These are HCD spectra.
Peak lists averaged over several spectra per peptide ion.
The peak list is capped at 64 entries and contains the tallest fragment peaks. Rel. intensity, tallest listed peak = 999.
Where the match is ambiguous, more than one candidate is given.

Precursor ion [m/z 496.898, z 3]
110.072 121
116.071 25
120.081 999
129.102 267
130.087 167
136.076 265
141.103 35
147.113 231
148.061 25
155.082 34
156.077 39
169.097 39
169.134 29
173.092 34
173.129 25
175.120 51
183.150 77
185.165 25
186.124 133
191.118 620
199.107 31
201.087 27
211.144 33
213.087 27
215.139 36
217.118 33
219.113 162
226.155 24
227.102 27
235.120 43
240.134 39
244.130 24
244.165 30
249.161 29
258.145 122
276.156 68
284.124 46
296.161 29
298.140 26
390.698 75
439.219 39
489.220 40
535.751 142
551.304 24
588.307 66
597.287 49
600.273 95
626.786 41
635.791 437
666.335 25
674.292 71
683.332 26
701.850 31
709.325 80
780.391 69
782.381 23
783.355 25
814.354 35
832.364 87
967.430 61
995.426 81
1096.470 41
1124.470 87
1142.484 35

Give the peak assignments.
120.081 Imm-F; 129.102 y1-H2O; 130.087 y1-NH3; 136.076 Imm-Y; 147.113 y1; 173.092 int. AE-CO; 191.118 a2; 201.087 int. AE; 219.113 b2; 258.145 y2-H2O; 276.156 y2; 439.219 y3; 535.751 y9 2+; 597.287 y5; 600.273 y10 2+; 626.786 y11-H2O 2+; 635.791 y11 2+; 709.325 y12 2+; 783.355 y7

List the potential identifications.
AFAEMRADGTYEK (confidence 0.99)

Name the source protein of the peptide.
Histidine-binding periplasmic protein (hisJ, P0AEU0), residues 235 to 247.

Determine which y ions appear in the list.
y1, y2, y3, y5, y7, y9, y10, y11 and y12.

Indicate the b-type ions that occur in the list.
b2.

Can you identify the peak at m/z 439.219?
m/z 439.219 is y3: the last 3 residues (YEK), charge 1+.